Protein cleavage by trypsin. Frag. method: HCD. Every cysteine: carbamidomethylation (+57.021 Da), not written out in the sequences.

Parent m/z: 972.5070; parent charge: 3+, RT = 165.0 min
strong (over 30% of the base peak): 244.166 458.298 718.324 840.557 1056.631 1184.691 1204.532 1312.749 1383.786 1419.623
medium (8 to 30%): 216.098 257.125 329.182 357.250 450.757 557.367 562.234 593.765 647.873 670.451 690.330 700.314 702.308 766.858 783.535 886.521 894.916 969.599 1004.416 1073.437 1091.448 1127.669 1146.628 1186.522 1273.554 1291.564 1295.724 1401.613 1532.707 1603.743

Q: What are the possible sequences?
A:
  FMGPEGVGNDSISQIAQGASEGLLVTLPK	highly likely

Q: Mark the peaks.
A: y12 1184.691, y2 244.166, y10 1056.631, b7 718.324, y14 1383.786, y8 840.557, y13 1312.749, y4 458.298, b14 1419.623, b12 1204.532, y11 1127.669, b11 1091.448, y9 969.599, y3 357.250, y5 557.367, b11-H2O 1073.437, SQ internal 216.098, y6 670.451, y13-NH3 1295.724, b12-H2O 1186.522, b15 1532.707, b5 562.234, b10 1004.416, b14-H2O 1401.613, b13-H2O 1273.554, AQG internal 257.125, b7-H2O 700.314, y13-H2O(2+) 647.873, b16 1603.743, ISQ internal 329.182, y7 783.535, b13 1291.564, a7 690.330

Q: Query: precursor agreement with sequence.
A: Theoretical m/z 972.4988; mass error +8.4 ppm.

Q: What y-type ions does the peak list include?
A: y2, y3, y4, y5, y6, y7, y8, y9, y10, y11, y12, y13 and y14.

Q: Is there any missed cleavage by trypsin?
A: No.

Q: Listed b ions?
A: b5, b7, b10, b11, b12, b13, b14, b15 and b16.